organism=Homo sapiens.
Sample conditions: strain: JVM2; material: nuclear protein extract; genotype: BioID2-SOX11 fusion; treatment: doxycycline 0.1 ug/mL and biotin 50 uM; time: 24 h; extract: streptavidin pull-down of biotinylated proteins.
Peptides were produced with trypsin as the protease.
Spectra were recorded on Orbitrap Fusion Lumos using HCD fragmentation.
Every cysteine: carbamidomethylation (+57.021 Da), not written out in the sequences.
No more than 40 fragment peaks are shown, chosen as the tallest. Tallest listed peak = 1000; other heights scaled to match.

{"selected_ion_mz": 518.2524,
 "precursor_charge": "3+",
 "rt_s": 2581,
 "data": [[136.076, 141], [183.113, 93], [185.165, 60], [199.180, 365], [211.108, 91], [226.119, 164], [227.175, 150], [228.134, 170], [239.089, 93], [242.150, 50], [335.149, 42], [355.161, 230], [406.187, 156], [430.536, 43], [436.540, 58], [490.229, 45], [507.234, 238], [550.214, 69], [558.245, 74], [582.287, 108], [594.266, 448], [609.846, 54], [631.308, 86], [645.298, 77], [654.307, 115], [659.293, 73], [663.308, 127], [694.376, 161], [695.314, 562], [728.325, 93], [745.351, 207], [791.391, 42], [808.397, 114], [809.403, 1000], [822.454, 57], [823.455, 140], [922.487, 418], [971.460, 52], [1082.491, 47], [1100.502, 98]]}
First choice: LNPQEYLTSTACR, 0.99
Elemental formula: C65H105N19O23S; Precursor mass error: +0.1 ppm; Explained intensity: 51%; Bonds covered: 9 of 12; Order not shown by the fragments: L1-N2, P3-Q4, C12-R13
Peak assignments: imm Y 136.076 | b2-NH3 211.108 | internal PQ 226.119 | b2 228.134 | y2 335.149 | internal PQE 355.161 | y3 406.187 | y4 507.234 | b5 582.287 | y5 594.266 | internal PQEYL 631.308 | y11-H2O(2+) 654.307 | y11(2+) 663.308 | y6 695.314 | b6-NH3 728.325 | b6 745.351 | y7 808.397 | y8 971.460 | y9-H2O 1082.491 | y9 1100.502